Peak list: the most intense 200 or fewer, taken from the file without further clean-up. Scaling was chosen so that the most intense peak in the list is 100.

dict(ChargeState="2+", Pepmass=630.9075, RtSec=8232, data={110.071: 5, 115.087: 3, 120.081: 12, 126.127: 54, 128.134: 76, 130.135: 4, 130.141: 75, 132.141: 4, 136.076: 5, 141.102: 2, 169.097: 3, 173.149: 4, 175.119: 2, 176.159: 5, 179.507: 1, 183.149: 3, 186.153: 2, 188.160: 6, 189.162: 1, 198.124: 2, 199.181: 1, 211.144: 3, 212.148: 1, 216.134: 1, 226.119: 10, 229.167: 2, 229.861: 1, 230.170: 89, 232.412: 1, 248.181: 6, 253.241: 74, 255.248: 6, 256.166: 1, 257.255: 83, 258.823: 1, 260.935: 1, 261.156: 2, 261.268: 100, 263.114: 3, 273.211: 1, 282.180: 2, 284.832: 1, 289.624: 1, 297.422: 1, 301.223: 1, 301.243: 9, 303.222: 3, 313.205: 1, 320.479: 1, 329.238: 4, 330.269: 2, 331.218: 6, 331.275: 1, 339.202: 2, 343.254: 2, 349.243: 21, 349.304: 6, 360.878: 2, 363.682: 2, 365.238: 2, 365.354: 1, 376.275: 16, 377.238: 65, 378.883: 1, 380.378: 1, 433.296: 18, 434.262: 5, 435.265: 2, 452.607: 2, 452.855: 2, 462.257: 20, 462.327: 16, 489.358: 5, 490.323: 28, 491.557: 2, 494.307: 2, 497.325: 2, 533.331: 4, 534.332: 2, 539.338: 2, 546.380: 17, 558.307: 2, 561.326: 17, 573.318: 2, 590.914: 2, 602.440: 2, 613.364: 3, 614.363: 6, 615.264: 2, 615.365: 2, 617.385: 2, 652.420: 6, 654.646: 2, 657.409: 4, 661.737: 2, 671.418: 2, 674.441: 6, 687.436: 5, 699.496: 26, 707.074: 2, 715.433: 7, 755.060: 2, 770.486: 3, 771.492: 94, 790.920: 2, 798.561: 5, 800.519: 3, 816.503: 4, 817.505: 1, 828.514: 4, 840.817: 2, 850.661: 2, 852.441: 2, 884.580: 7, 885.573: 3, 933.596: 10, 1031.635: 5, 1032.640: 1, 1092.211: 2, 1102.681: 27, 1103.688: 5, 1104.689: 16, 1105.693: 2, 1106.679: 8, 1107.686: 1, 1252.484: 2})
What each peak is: 376.275 is y1; 433.296 is y2; 546.380 is y3; 674.441 is y4; 771.492 is y5; 884.580 is y6; 377.238 is b1; 490.323 is b2; 715.433 is b4; 828.514 is b5; 657.409 is y4-NH3; 349.243 is a1; 462.327 is a2; 687.436 is a4; 800.519 is a5; 339.202 is IPQ internal; 120.081 is immonium F; 230.170 is whole tag; 126.127 is reporter; 128.134 is reporter; 130.135 is reporter; 130.141 is reporter
Ranking:
* (tmt)-FIPQIGK(tmt) (0.99)
Modifications: a TMT 6/10/11-plex tag on the N-terminus and a TMT 6/10/11-plex tag on K7 | Calculated mass: 1259.8007 Da | Precursor mass error: -0.2 ppm | Cleavages seen: 6 of 6 | Observed mass: 1259.800 Da | Residues the ladder does not order: none

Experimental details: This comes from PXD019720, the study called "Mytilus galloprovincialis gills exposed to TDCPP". Origin (species): Mytilus galloprovincialis. Sample conditions: run type: fraction series; material: gills; mixed conditions: control, solvent control (acetone) and TDCPP 10 µg/L at 7 and 28 days; extract: high pH reversed-phase peptide fraction; fraction: fraction 8. Digest: trypsin. Measured on LTQ Orbitrap Elite.